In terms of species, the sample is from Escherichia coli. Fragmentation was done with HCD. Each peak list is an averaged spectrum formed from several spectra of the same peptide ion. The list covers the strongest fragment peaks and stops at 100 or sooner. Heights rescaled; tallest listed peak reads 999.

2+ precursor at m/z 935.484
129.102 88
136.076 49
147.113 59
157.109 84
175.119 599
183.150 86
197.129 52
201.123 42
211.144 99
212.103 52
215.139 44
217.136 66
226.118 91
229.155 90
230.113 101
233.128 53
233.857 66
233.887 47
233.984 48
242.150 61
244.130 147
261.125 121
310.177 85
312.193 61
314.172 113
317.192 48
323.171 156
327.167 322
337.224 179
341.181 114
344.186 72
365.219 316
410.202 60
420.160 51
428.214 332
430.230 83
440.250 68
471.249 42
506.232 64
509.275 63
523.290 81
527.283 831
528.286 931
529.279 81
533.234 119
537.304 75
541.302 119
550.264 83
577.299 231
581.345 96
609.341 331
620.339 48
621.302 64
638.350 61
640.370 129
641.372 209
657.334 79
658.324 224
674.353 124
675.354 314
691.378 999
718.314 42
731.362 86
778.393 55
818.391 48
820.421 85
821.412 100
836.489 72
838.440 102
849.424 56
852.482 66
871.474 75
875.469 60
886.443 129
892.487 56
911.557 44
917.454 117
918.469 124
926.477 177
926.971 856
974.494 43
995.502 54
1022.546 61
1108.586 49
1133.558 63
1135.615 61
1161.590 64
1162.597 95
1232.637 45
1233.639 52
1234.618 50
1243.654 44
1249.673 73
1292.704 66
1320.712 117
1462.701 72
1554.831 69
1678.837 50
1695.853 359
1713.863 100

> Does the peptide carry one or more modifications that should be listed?
No.

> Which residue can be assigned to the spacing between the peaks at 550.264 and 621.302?
Here the gap is 71.038, a match for alanine (A) with its residue mass of 71.037.

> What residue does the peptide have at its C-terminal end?
Arginine, written R.

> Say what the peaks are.
175.119 y1
550.264 y4
621.302 y5
995.502 y8
1108.586 y9
1713.863 y14
875.469 b7
1022.546 b8
1249.673 b10
1320.712 b11
1695.853 b14
157.109 y1-H2O
533.234 y4-NH3
718.314 y6-NH3
1232.637 b10-NH3
1678.837 b14-NH3
1292.704 a11
926.477 prec-H2O++
926.971 prec-NH3++
136.076 imm. Y
1233.639 b10-NH3 13C

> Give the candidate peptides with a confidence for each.
RNISYQLFINAPYDR - confident, 99%

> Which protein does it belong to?
Intermembrane transport protein PqiB (pqiB, P43671), residues 196 to 210.